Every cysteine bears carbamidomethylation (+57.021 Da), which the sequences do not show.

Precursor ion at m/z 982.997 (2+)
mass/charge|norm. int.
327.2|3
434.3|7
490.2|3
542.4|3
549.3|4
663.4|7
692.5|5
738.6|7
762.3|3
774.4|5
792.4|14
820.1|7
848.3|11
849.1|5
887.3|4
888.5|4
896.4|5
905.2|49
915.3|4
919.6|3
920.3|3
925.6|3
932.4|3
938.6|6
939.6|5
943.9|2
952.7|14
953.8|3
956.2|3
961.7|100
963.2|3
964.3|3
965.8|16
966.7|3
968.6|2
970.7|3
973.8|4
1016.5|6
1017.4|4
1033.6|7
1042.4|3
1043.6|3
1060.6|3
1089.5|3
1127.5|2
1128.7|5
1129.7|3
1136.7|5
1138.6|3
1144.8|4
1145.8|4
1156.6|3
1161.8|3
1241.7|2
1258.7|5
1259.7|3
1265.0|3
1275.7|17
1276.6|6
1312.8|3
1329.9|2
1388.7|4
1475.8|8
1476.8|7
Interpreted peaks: 434.3 is y_3 +RMK, 549.3 is y_4 +D, 663.4 is y_5 +N, 792.4 is y_6 +E, 1033.6 is y_8 +QI, 1161.8 is y_9 +Q, 1275.7 is y_10 +N, 1388.7 is y_11 +I, 1475.8 is y_12 +S, 738.6 is y_12 2+, 848.3 is y_14 2+ +GY, 905.2 is y_15 2+ +L, 327.2 is b_3 +(+43.01)-LLG, 1060.6 is b_9, 774.4 is y_6-H2O, 888.5 is y_7-NH3, 1016.5 is y_8-NH3, 1258.7 is y_10-NH3, 1043.6 is b_9-NH3, 1017.4 is y_8-NH3 M+1, 1259.7 is y_10-NH3 M+1, 1276.6 is y_10 M+1, 1476.8 is y_12 M+1
What it could be:
* (+43.01)-LLGYSINQQIENDRMK (80%)
* other (20%)
Precursor neutral mass: 1963.979 Da

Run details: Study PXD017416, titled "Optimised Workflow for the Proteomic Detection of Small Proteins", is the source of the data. Sample: Bacillus subtilis subsp. subtilis str. 168. Sample conditions: strain: 168 trp+; material: cells; extract: Lys-C digest; method: LTQ Orbitrap Elite, CID. Fragmentation by CID. Low-resolution MS/MS; allow 0.5 m/z on fragment masses.